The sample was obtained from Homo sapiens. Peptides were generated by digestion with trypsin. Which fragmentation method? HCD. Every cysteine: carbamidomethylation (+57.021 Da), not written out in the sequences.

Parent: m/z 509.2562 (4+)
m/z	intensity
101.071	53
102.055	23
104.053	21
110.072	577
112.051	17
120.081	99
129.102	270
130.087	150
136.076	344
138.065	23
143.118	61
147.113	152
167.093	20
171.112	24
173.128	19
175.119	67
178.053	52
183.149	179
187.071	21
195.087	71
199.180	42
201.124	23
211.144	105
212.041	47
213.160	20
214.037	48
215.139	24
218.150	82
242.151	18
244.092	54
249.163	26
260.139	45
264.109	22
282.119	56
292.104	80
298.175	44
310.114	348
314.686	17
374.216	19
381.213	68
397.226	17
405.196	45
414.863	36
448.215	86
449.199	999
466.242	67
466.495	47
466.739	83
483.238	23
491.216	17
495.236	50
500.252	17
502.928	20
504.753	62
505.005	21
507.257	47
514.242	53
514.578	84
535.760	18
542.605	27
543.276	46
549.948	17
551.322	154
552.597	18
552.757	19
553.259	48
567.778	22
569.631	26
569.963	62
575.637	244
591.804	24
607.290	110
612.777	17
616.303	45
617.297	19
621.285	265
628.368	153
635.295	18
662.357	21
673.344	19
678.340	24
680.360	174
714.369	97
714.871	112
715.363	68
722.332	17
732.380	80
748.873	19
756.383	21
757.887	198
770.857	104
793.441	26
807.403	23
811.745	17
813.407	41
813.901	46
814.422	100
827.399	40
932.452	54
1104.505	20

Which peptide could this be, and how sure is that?
DGHPLSPERDHLEGLYAK
Estimated probability: 0.99

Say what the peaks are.
147.113 → y1+
218.150 → y2+
381.213 → y3+
551.322 → y5+
680.360 → y6+
793.441 → y7+
397.226 → y7++
714.369 → y12++
757.887 → y13++
814.422 → y14++
575.637 → y15+++
466.242 → y16++++
310.114 → b3+
607.290 → b6+
495.236 → b9++
1104.505 → b10+
552.757 → b10++
621.285 → b11++
770.857 → b14++
514.242 → b14+++
827.399 → b15++
129.102 → y1-H2O+
130.087 → y1-NH3+
201.124 → y2-NH3+
662.357 → y6-H2O+
748.873 → y13-H2O++
292.104 → b3-H2O+
612.777 → b11-NH3++
282.119 → a3+
504.753 → parent-H2O++++
505.005 → parent-NH3++++
143.118 → int GL-CO
167.093 → int GH-CO
171.112 → int GL
183.149 → int PL-CO
187.071 → int EG
195.087 → int GH
211.144 → int PL
298.175 → int PLS
102.055 → E immonium
110.072 → H immonium
136.076 → Y immonium
466.495 → y16++++ M+1
514.578 → b14+++ M+1
714.871 → y12++ M+1